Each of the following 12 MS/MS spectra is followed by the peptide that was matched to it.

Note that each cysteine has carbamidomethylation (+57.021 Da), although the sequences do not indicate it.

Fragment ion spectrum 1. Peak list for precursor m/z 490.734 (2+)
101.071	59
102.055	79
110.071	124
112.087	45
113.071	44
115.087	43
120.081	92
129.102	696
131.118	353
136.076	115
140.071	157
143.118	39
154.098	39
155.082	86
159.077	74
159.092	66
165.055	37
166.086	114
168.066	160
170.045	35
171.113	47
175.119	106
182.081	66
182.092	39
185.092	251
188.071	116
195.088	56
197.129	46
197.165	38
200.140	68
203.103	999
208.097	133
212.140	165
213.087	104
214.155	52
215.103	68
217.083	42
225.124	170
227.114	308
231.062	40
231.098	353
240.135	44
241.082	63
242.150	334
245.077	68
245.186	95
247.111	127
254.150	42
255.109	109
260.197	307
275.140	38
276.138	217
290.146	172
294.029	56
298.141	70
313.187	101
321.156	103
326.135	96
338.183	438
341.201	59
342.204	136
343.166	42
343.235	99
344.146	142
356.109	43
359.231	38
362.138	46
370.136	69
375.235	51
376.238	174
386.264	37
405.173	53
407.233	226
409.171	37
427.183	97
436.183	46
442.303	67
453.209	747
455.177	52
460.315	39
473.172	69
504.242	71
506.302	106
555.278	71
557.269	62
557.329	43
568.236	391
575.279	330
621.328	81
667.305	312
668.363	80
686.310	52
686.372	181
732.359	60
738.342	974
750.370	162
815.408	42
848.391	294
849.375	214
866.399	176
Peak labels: 260.197 -> y2 +KL; 407.233 -> y3 +M[Oxidation]; 506.302 -> y4 +V; 621.328 -> y5 +D; 750.370 -> y6 +E; 231.098 -> b2 +TE; 849.375 -> b7; 343.235 -> y3-CH4SO; 442.303 -> y4-CH4SO; 557.329 -> y5-CH4SO; 686.372 -> y6-CH4SO; 732.359 -> y6-H2O; 213.087 -> b2-H2O; 203.103 -> a2; 102.055 -> imm E
ID: TEEDVM[Oxidation]KL, probability 99%
Formula: C40H69N9O17S
Calculated mass: 979.4532 Da
Share of listed intensity explained: 22%
Backbone bonds with an ion: 6 of 7
Stretches of unproven order: T1-E2

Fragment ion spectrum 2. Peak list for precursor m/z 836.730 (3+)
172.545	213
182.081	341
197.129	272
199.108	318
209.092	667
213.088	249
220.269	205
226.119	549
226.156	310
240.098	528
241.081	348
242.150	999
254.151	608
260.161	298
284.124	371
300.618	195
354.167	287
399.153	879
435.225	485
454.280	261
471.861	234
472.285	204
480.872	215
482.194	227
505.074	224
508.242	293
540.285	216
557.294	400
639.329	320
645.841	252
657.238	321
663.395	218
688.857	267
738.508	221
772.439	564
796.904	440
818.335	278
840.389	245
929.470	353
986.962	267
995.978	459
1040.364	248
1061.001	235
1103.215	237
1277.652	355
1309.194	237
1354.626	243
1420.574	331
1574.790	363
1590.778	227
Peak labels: 260.161 -> y2 +QL; 472.285 -> b4; 929.470 -> b9; 1277.652 -> b12 +KGY; 639.329 -> b12²⁺; 688.857 -> b13²⁺ +V; 796.904 -> b15²⁺ +DT; 995.978 -> b19²⁺; 242.150 -> y2-H2O; 226.119 -> b2-NH3; 454.280 -> b4-H2O; 1574.790 -> b15-H2O; 986.962 -> b19-H2O²⁺; 284.124 -> int PEG; 399.153 -> int PEGD; 657.238 -> int PEGDEE
ID: NKKTVGADDKGYVDTPEGDEEQL, probability 90%
Formula: C105H166N28O43
Calculated mass: 2507.1664 Da
Share of listed intensity explained: 39%
Backbone bonds with an ion: 7 of 22
Stretches of unproven order: N1-T4, V5-D9, K10-Y12, D14-T15, P16-D19, Q22-L23

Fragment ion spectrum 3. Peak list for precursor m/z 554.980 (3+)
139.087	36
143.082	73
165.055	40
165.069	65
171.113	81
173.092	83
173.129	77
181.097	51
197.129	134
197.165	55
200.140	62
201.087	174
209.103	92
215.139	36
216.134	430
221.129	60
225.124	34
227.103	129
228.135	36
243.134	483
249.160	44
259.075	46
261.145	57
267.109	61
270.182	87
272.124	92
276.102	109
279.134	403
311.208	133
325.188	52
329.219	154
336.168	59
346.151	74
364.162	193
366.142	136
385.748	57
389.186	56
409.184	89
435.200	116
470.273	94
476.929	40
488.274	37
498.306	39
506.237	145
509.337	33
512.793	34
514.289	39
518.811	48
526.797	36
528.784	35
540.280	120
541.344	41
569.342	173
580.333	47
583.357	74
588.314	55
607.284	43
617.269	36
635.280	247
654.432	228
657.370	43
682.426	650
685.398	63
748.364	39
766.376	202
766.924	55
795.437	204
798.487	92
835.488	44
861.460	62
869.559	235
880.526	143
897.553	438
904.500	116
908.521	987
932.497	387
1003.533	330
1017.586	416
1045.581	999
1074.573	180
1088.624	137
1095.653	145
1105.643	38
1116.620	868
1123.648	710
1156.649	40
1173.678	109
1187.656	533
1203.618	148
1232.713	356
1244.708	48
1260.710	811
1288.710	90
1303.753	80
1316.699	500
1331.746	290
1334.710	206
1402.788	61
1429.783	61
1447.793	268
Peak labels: 261.145 -> y2 +EL; 540.280 -> y5 +HAA; 766.376 -> y7 +PE; 1334.710 -> y12; 1447.793 -> y13 +L; 216.134 -> b2 +SK; 329.219 -> b3 +L; 685.398 -> b6 +AER; 798.487 -> b7 +L; 897.553 -> b8 +V; 1123.648 -> b10 +PE; 1260.710 -> b11 +H; 1331.746 -> b12 +A; 1402.788 -> b13 +A; 243.134 -> y2-H2O; 748.364 -> y7-H2O; 1116.620 -> y10-H2O; 1316.699 -> y12-H2O; 1429.783 -> y13-H2O; 311.208 -> b3-H2O; 880.526 -> b8-NH3; 1105.643 -> b10-H2O; 657.370 -> b12-H2O²⁺; 869.559 -> a8; 1095.653 -> a10; 1232.713 -> a11; 1303.753 -> a12; 272.124 -> int AAE; 346.151 -> int PEH-H2O; 364.162 -> int PEH; 409.184 -> int EHAA; 435.200 -> int PEHA; 470.273 -> int LAER; 498.306 -> int ERLV; 506.237 -> int PEHAA; 635.280 -> int PEHAAE
ID: SKLAERLVPEHAAEL, probability 99%
Formula: C73H123N21O23
Calculated mass: 1661.9101 Da
Share of listed intensity explained: 48%
Backbone bonds with an ion: 9 of 14
Stretches of unproven order: S1-K2, A4-R6, P9-E10, E14-L15

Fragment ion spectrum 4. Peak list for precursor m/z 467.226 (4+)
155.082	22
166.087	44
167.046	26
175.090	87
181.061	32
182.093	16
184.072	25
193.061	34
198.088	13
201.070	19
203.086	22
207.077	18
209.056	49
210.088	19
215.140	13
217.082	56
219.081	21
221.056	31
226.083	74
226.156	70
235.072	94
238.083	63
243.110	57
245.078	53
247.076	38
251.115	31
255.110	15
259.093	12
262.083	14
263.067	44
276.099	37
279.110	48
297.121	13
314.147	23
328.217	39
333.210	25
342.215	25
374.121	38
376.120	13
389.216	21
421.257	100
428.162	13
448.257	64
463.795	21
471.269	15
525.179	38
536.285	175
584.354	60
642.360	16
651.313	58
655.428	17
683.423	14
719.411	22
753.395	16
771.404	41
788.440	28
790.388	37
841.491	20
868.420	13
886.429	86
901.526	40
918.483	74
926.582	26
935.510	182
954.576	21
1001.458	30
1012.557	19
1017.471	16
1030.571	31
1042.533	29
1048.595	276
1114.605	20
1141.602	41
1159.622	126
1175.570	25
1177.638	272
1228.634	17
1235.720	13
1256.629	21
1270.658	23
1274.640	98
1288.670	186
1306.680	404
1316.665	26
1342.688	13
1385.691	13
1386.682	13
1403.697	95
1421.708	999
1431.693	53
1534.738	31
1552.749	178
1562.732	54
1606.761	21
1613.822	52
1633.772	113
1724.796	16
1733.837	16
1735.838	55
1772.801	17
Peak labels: 166.087 -> y1 +F; 421.257 -> y3 +RV; 536.285 -> y4 +D; 651.313 -> y5 +D; 935.510 -> y7 +KR; 1048.595 -> y8 +I; 1177.638 -> y9 +E; 1306.680 -> y10 +E; 1421.708 -> y11 +D; 1552.749 -> y12 +M; 243.110 -> b2 +NQ; 314.147 -> b3 +A; 790.388 -> y6-NH3; 918.483 -> y7-NH3; 1159.622 -> y9-H2O; 1288.670 -> y10-H2O; 1403.697 -> y11-H2O; 1534.738 -> y12-H2O; 1606.761 -> y13-NH3; 1733.837 -> y14-H2O; 226.083 -> b2-NH3; 297.121 -> b3-NH3; 428.162 -> b4-NH3; 175.090 -> int AM-CO; 203.086 -> int AM; 217.082 -> int DE-CO; 219.081 -> int MD-CO; 245.078 -> int DE; 247.076 -> int MD; 259.093 -> int EE; 374.121 -> int DEE; 376.120 -> int MDE
ID: NQAMDEEIKRDDRVF, probability 99%
Formula: C77H124N24O28S
Calculated mass: 1864.8738 Da
Share of listed intensity explained: 63%
Backbone bonds with an ion: 11 of 14
Stretches of unproven order: N1-Q2, K9-R10, R13-V14

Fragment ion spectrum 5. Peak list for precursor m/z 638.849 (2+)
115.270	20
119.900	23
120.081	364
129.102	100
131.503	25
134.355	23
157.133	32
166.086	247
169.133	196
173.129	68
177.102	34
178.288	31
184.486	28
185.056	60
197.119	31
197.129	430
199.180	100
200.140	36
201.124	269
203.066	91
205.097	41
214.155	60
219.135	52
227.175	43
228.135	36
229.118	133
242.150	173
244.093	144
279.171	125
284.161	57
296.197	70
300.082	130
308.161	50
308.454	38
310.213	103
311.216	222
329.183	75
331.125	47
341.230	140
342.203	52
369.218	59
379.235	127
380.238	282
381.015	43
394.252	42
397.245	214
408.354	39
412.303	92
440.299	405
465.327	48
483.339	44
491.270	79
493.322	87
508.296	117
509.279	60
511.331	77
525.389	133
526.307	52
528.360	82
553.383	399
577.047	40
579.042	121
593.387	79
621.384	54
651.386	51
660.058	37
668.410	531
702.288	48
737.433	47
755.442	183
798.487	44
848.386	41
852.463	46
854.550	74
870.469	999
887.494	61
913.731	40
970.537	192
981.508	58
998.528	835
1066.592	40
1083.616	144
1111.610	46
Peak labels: 166.086 -> y1 +F; 279.171 -> y2 +L; 341.230 -> b3 +RAI; 440.299 -> b4 +V; 553.383 -> b5 +I; 668.410 -> b6 +D; 755.442 -> b7 +S; 870.469 -> b8 +D; 998.528 -> b9 +Q; 1111.610 -> b10 +L; 651.386 -> b6-NH3; 737.433 -> b7-H2O; 369.218 -> b7-H2O²⁺; 852.463 -> b8-H2O; 981.508 -> b9-NH3; 412.303 -> a4; 525.389 -> a5; 970.537 -> a9; 1083.616 -> a10; 185.056 -> int DS-H2O; 201.124 -> int ID-CO; 203.066 -> int DS; 214.155 -> int QL-CO; 229.118 -> int ID; 242.150 -> int QL; 244.093 -> int DQ; 331.125 -> int SDQ; 120.081 -> imm F
ID: RAIVIDSDQLF, probability 99%
Formula: C57H93N15O18
Calculated mass: 1275.6823 Da
Share of listed intensity explained: 59%
Backbone bonds with an ion: 8 of 10
Stretches of unproven order: R1-I3

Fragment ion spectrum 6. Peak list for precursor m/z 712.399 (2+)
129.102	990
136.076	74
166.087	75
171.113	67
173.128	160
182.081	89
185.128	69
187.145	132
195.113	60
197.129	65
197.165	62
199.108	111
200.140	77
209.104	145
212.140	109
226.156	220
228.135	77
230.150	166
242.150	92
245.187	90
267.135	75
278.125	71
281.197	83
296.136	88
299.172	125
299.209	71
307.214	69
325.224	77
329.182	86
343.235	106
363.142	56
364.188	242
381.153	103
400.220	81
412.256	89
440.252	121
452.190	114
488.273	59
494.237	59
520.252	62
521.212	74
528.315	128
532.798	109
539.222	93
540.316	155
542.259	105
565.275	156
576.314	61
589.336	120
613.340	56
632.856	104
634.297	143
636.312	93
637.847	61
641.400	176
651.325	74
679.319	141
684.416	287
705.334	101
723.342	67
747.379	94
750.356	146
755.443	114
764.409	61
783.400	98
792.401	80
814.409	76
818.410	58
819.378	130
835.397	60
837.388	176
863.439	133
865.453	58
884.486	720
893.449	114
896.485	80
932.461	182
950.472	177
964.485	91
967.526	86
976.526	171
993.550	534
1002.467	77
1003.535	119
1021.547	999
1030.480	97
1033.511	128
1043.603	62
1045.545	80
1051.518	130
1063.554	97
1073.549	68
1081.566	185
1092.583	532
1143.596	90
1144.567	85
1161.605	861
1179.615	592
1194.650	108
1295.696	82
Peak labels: 245.187 -> y2 +IL; 540.316 -> y5 +HAS; 783.400 -> y7 +NE; 896.485 -> y8 +I; 967.526 -> y9 +A; 1081.566 -> y10 +N; 1194.650 -> y11 +I; 1295.696 -> y12 +T; 230.150 -> b2 +KT; 343.235 -> b3 +I; 528.315 -> b5 +NA; 641.400 -> b6 +I; 755.443 -> b7 +N; 884.486 -> b8 +E; 1021.547 -> b9 +H; 1092.583 -> b10 +A; 1179.615 -> b11 +S; 1063.554 -> y10-H2O; 212.140 -> b2-H2O; 325.224 -> b3-H2O; 440.252 -> b4-NH3; 1003.535 -> b9-H2O; 1161.605 -> b11-H2O; 637.847 -> b12-H2O²⁺; 993.550 -> a9; 278.125 -> int HAS-H2O; 296.136 -> int HAS; 299.172 -> int INA; 329.182 -> int TIN; 363.142 -> int NEH-H2O; 381.153 -> int NEH; 400.220 -> int TINA; 412.256 -> int INAI; 452.190 -> int NEHA; 494.237 -> int INEH
ID: KTINAINEHASIL, probability 99%
Formula: C62H106N18O20
Calculated mass: 1422.7831 Da
Share of listed intensity explained: 49%
Backbone bonds with an ion: 11 of 12
Stretches of unproven order: none

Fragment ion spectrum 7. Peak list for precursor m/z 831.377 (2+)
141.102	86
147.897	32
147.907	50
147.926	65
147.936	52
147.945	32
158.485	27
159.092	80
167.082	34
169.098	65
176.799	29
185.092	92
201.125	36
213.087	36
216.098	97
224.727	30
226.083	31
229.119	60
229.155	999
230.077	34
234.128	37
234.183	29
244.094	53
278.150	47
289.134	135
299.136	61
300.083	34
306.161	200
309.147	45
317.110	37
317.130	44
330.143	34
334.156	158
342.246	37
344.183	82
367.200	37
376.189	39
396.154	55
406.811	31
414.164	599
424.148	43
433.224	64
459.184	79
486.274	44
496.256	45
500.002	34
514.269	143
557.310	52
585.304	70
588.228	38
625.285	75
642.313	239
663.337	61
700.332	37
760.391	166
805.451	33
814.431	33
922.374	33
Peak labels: 229.155 -> y2 +PL; 344.183 -> y3 +D; 642.313 -> y6 +PSN; 334.156 -> b2 +WF; 433.224 -> b3 +V; 625.285 -> y6-NH3; 306.161 -> a2; 299.136 -> int PSN; 317.110 -> int SND; 330.143 -> int SQN; 376.189 -> int FVE; 414.164 -> int PSND; 459.184 -> int ESQN; 159.092 -> imm W
ID: WFVESQNEPSNDPL, probability 90%
Formula: C74H104N18O26
Calculated mass: 1660.7369 Da
Share of listed intensity explained: 54%
Backbone bonds with an ion: 5 of 13
Stretches of unproven order: W1-F2, E4-E8, P9-N11, P13-L14

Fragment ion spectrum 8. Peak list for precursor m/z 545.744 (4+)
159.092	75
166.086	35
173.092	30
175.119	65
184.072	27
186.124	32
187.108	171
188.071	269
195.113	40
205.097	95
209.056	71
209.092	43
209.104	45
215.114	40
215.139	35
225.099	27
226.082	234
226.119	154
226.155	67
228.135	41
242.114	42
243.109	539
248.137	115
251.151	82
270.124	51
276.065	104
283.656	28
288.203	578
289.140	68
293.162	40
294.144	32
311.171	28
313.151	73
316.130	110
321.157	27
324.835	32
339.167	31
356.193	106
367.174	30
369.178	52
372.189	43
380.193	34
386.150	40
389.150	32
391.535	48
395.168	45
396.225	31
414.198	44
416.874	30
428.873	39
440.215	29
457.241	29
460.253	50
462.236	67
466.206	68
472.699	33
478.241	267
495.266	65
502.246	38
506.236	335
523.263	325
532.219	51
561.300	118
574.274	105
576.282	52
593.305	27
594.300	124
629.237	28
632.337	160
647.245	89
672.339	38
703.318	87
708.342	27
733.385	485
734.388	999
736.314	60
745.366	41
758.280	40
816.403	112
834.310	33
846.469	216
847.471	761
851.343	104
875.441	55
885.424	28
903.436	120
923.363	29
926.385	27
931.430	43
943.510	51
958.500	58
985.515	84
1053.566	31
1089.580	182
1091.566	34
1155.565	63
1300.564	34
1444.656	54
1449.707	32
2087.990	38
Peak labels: 205.097 -> y1 +W; 462.236 -> y3 +KE; 576.282 -> y4 +N; 736.314 -> y5 +C; 851.343 -> y6 +D; 186.124 -> b2 +KG; 523.263 -> b5 +EAH; 594.300 -> b6 +A; 1444.656 -> b13; 316.130 -> y2-H2O; 834.310 -> y6-NH3; 629.237 -> y9-NH3²⁺; 369.178 -> b4-NH3; 506.236 -> b5-NH3; 289.140 -> b6-NH3²⁺; 495.266 -> a5; 159.092 -> imm W
ID: KGEAHAPKSM[Oxidation]FEDCNKEW, probability 90%
Formula: C93H138N26O31S2
Calculated mass: 2178.9463 Da
Share of listed intensity explained: 17%
Backbone bonds with an ion: 8 of 17
Stretches of unproven order: K1-G2, E3-H5, P7-E12, K16-E17

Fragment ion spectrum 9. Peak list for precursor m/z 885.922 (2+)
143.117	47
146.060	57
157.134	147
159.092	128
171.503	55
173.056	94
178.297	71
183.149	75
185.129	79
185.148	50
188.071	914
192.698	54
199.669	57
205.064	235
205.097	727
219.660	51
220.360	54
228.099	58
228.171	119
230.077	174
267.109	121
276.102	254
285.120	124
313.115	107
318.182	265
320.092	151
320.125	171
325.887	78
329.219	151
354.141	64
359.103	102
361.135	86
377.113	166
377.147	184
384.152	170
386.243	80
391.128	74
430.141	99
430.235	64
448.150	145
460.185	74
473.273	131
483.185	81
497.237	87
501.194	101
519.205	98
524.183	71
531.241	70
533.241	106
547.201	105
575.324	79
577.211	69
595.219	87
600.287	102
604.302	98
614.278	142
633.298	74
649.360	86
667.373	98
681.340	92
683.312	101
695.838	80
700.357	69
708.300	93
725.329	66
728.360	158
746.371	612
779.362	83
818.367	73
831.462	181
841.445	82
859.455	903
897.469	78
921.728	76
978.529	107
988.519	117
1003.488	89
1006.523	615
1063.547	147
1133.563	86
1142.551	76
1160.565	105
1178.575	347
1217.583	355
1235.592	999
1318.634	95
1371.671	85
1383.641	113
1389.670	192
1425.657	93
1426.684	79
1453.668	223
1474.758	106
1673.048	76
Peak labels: 205.097 -> y1 +W; 318.182 -> y2 +I; 708.300 -> y6; 228.171 -> b2 +KV; 329.219 -> b3 +T; 386.243 -> b4 +G; 473.273 -> b5 +S; 746.371 -> b8 +TGD; 859.455 -> b9 +L; 430.235 -> b9²⁺; 1006.523 -> b10 +F; 1063.547 -> b11 +G; 1178.575 -> b12 +D; 1235.592 -> b13 +G; 1453.668 -> b15 +M[Oxidation]A; 728.360 -> b8-H2O; 841.445 -> b9-H2O; 988.519 -> b10-H2O; 1160.565 -> b12-H2O; 1217.583 -> b13-H2O; 1318.634 -> b14-CH4SO; 683.312 -> b14-NH3²⁺; 1389.670 -> b15-CH4SO; 831.462 -> a9; 978.529 -> a10; 157.134 -> int AI-CO; 173.056 -> int GD; 185.129 -> int AI; 205.064 -> int GM[Oxidation]; 230.077 -> int GDG; 276.102 -> int GM[Oxidation]A; 320.092 -> int DGM[Oxidation]; 320.125 -> int FGD; 361.135 -> int STGD; 377.113 -> int GDGM[Oxidation]; 377.147 -> int FGDG; 391.128 -> int DGM[Oxidation]A; 159.092 -> imm W
ID: KVTGSTGDLFGDGM[Oxidation]AIW, probability 99%
Formula: C78H119N19O26S
Calculated mass: 1769.8294 Da
Share of listed intensity explained: 61%
Backbone bonds with an ion: 12 of 16
Stretches of unproven order: K1-V2, T6-D8, M14-A15

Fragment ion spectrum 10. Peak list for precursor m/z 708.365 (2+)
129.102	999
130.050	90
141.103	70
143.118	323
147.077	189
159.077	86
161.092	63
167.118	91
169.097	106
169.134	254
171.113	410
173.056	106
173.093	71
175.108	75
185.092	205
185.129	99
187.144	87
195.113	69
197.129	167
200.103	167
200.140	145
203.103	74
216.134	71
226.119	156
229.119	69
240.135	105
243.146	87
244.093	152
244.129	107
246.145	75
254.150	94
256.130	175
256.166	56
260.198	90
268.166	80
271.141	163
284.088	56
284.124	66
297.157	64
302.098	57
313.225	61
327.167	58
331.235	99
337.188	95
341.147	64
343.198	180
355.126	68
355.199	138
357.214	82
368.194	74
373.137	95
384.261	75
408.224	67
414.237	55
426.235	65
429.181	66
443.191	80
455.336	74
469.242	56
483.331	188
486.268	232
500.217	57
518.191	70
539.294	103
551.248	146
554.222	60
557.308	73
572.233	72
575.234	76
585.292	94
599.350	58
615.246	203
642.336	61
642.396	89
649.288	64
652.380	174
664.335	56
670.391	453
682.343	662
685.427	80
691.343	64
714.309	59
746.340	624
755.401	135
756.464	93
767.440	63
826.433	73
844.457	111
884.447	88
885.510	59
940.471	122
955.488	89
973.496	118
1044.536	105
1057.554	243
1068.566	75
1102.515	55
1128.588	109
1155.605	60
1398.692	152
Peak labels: 649.288 -> y6; 746.340 -> y7 +P; 244.129 -> b2 +KD; 486.268 -> b4 +NK; 557.308 -> b5 +A; 670.391 -> b6 +I; 767.440 -> b7 +P; 229.119 -> y2-H2O; 585.292 -> y6-CH4SO; 682.343 -> y7-CH4SO; 226.119 -> b2-H2O; 341.147 -> b3-NH3; 469.242 -> b4-NH3; 539.294 -> b5-H2O; 652.380 -> b6-H2O; 216.134 -> a2; 642.396 -> a6
ID: KDNKAIPPSM[Oxidation]ADL, probability 99%
Formula: C60H102N16O21S
Calculated mass: 1414.7126 Da
Share of listed intensity explained: 25%
Backbone bonds with an ion: 5 of 12
Stretches of unproven order: K1-D2, N3-K4, P8-L13

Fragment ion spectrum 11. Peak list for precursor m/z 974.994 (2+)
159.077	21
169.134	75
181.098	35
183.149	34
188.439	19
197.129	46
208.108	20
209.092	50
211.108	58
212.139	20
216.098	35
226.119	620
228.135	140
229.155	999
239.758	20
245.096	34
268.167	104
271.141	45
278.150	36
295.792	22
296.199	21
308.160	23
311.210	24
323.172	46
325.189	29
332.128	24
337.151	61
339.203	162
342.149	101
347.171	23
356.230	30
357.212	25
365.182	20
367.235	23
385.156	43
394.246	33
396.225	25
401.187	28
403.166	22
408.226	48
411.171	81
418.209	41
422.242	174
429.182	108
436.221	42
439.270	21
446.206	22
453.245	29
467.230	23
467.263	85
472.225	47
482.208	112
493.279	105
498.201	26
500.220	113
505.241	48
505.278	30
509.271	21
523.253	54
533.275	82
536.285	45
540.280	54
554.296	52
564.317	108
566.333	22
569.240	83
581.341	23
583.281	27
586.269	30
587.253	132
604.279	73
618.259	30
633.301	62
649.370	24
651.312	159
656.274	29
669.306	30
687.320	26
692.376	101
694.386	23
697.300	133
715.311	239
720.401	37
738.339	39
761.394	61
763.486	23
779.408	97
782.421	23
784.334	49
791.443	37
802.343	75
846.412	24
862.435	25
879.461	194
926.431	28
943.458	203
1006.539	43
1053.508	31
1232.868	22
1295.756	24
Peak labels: 229.155 -> y2 +PL; 357.212 -> y3 +Q; 846.412 -> y8; 943.458 -> y9 +P; 228.135 -> b2 +VQ; 325.189 -> b3 +P; 453.245 -> b4 +Q; 649.370 -> b6 +PV; 720.401 -> b7 +A; 791.443 -> b8 +A; 1006.539 -> b10 +QS; 339.203 -> y3-H2O; 879.461 -> y9-CH4SO; 926.431 -> y9-NH3; 211.108 -> b2-NH3; 308.160 -> b3-NH3; 436.221 -> b4-NH3; 533.275 -> b5-NH3; 268.167 -> int PVA; 271.141 -> int AAQ; 323.172 -> int PQP; 332.128 -> int PM[Oxidation]S; 342.149 -> int PPM[Oxidation]; 396.225 -> int QPVA; 403.166 -> int PM[Oxidation]SA; 422.242 -> int PQPV; 429.182 -> int SPPM[Oxidation]; 467.263 -> int PVAAQ; 493.279 -> int PQPVA; 500.220 -> int PPM[Oxidation]SA; 554.296 -> int PVAAQS; 564.317 -> int PQPVAA; 587.253 -> int PPM[Oxidation]SAS; 618.259 -> int PM[Oxidation]SASQ
ID: VQPQPVAAQSPPM[Oxidation]SASQPL, probability 99%
Formula: C84H137N23O28S
Calculated mass: 1947.9724 Da
Share of listed intensity explained: 49%
Backbone bonds with an ion: 10 of 18
Stretches of unproven order: V1-Q2, P5-V6, Q9-S10, P12-S16, P18-L19

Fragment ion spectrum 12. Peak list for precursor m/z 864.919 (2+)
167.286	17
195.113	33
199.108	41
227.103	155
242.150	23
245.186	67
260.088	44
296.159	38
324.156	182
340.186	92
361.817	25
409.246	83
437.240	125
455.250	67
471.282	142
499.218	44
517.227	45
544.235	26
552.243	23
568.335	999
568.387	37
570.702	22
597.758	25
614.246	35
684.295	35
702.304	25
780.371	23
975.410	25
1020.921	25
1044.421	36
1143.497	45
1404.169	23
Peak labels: 245.186 -> y2 +LL; 471.282 -> y4 +PE; 568.335 -> y5 +P; 517.227 -> b6; 702.304 -> b8 +NA; 975.410 -> b11 +SDA; 499.218 -> b6-H2O; 614.246 -> b7-NH3; 684.295 -> b8-H2O; 1044.421 -> b12-H2O; 1143.497 -> b13-H2O; 195.113 -> int PP; 199.108 -> int PE-CO; 227.103 -> int PE; 260.088 -> int SGD; 324.156 -> int PPE; 340.186 -> int PEL; 437.240 -> int PPEL
ID: SASGDVNASDASVPPELL, probability 90%
Formula: C72H117N19O30
Calculated mass: 1727.8214 Da
Share of listed intensity explained: 83%
Backbone bonds with an ion: 6 of 17
Stretches of unproven order: S1-V6, N7-A8, S9-A11, S12-V13, P15-E16

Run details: In terms of species, the sample is from Caenorhabditis elegans. Enzyme: chymotrypsin.